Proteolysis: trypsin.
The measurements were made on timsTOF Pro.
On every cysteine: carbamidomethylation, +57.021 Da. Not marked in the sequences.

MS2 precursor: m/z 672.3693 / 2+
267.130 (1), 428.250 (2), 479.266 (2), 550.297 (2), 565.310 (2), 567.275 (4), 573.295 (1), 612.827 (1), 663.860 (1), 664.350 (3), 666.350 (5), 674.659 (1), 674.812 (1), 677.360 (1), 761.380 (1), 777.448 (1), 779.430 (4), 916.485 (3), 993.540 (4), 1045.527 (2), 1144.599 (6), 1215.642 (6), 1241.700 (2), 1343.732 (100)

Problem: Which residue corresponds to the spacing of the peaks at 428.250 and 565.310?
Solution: The match is histidine (H): gap 137.060, residue mass 137.059.

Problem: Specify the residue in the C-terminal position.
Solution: That is lysine (K).

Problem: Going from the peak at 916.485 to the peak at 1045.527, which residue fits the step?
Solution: The step is 129.042; glutamate (E) has residue mass 129.043 and matches it.

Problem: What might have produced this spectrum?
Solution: KAVEHIVSEFGK (99%)

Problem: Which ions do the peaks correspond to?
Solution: [(428.250, "b4+"), (565.310, "b5+"), (567.275, "y5+"), (663.860, "p-NH3++"), (666.350, "y6+"), (777.448, "b7+"), (779.430, "y7+"), (916.485, "y8+"), (993.540, "b9+"), (1045.527, "y9+"), (1144.599, "y10+"), (1215.642, "y11+"), (1343.732, "p+")]

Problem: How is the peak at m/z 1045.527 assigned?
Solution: You are looking at y9+ at m/z 1045.527, which corresponds to the last 9 residues (EHIVSEFGK), charge 1+.

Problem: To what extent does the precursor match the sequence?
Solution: Error -0.3 ppm vs. calculated m/z 672.3695.